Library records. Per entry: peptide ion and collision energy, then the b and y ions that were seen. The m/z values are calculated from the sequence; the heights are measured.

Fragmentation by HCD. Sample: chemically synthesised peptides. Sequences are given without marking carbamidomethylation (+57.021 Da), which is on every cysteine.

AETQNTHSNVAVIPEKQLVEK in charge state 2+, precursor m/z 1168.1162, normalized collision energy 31
(970.557,999) (y8)
(1365.676,628) (b13)
(1252.592,418) (b12)
(1082.486,275) (b10)
(1153.523,257) (b11)
(1083.641,200) (y9)
(782.343,155) (b7)
(488.308,151) (y4)
(983.418,135) (b9)
(616.366,135) (y5)
(744.461,134) (y6)
(869.375,133) (b8)
(1553.890,110) (y14)
(375.224,86) (y3)
(1182.709,80) (y10)
(1466.858,72) (y13)
(1690.949,70) (y15)
(1068.076,64) (y19^2+)
(924.466,59) (b17^2+)
(981.008,57) (b18^2+)
(845.978,54) (y15^2+)
(1352.815,45) (y12)
(953.523,45) (y17^2+)
(276.155,42) (y2)
(1591.771,42) (b15)
(1095.063,41) (b20^2+)
(645.284,39) (b6)
(1030.542,33) (b19^2+)
(201.087,32) (b2)
(577.265,32) (b11^2+)
(147.113,28) (y1)
(873.504,27) (y7)

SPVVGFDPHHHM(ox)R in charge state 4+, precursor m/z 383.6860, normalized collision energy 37
(175.119,999) (y1)
(185.092,805) (b2)
(367.169,734) (y5^2+)
(596.272,698) (y4)
(284.160,556) (b3)
(415.696,524) (y6^2+)
(459.213,519) (y3)
(298.640,323) (y4^2+)
(322.154,251) (y2)
(277.466,159) (y6^3+)
(440.250,154) (b5)
(733.331,101) (y5)
(830.384,79) (y6)
(230.110,56) (y3^2+)

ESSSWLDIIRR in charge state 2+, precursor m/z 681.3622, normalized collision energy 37
(175.119,999) (y1)
(557.388,535) (y4)
(616.841,507) (y10^2+)
(573.325,258) (y9^2+)
(785.499,237) (y6)
(1187.605,169) (b10)
(486.293,168) (y7^2+)
(529.809,149) (y8^2+)
(217.082,148) (b2)
(971.578,117) (y7)
(1058.611,98) (y8)
(391.146,79) (b4)
(444.304,71) (y3)
(336.711,68) (y5^2+)
(393.253,61) (y6^2+)
(331.220,60) (y2)
(304.114,55) (b3)
(577.225,47) (b5)
(1145.643,45) (y9)
(805.336,45) (b7)

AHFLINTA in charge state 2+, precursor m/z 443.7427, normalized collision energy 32
(469.256,999) (b4)
(356.172,982) (b3)
(209.103,629) (b2)
(582.340,366) (b5)
(191.103,343) (y2)
(696.383,199) (b6)
(399.219,78) (b7^2+)
(305.146,17) (y3)
(797.430,14) (b7)
(678.382,10) (y6)
(348.695,5) (b6^2+)

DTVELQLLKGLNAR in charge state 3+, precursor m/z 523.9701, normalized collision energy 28
(677.414,999) (y12^2+)
(627.880,956) (y11^2+)
(563.359,374) (y10^2+)
(217.082,200) (b2)
(530.305,160) (y5)
(506.817,101) (y9^2+)
(658.399,97) (y6)
(771.484,65) (y7)
(884.568,58) (y8)
(329.703,49) (y6^2+)
(442.787,38) (y8^2+)
(445.193,21) (b4)
(1012.626,21) (y9)
(386.245,20) (y7^2+)
(360.199,20) (y3)
(316.150,18) (b3)
(175.119,7) (y1)
(473.283,6) (y4)
(799.420,5) (b7)
(246.156,4) (y2)

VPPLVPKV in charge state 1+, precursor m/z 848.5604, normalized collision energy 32
(407.265,999) (b4)
(506.334,913) (b5)
(343.234,413) (y3)
(749.492,314) (y7)
(197.128,213) (b2)
(294.181,114) (b3)
(442.302,78) (y4)
(652.439,57) (y6)
(246.181,52) (y2)
(603.386,17) (b6)
(731.481,13) (b7)